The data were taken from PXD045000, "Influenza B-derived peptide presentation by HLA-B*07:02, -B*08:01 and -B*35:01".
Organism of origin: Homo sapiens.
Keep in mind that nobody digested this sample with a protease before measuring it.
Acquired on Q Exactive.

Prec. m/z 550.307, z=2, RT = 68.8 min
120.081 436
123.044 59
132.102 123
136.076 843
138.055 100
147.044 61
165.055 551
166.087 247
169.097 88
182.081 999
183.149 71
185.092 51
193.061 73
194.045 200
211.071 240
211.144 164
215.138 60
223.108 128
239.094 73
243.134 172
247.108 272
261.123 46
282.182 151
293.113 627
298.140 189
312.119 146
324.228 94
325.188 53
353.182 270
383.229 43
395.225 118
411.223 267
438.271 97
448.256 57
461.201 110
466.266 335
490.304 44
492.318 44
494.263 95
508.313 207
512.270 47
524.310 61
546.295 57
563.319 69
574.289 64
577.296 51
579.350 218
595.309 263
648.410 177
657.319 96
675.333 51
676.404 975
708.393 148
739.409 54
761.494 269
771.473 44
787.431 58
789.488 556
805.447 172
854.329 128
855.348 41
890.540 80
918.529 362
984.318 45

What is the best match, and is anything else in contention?
1) LPLPSPALEY (confident, 98%)

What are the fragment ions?
y1 +Y	182.081
b2 +LP	211.144
b3 +L	324.228
b5 +PS	508.313
b7 +PA	676.404
b8 +L	789.488
b9 +E	918.529
y2-18	293.113
y5-18	574.289
b5-18	490.304
b8-18	771.473
a2	183.149
a7	648.410
a8	761.494
a9	890.540
internal PA	169.097
internal PS	185.092
internal LE-28	215.138
internal LE	243.134
internal PAL	282.182
internal PSPA	353.182
internal PALE	411.223
internal PSPAL	466.266
internal PLPSPA	563.319
internal PSPALE	595.309
imm. Y	136.076

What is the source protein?
Interferon regulatory factor 2-binding protein 1 (IRF2BP1, Q8IU81), residues 121 to 130.

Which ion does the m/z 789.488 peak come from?
The m/z 789.488 peak is b8, meaning the first 8 residues (LPLPSPAL), charge 1+.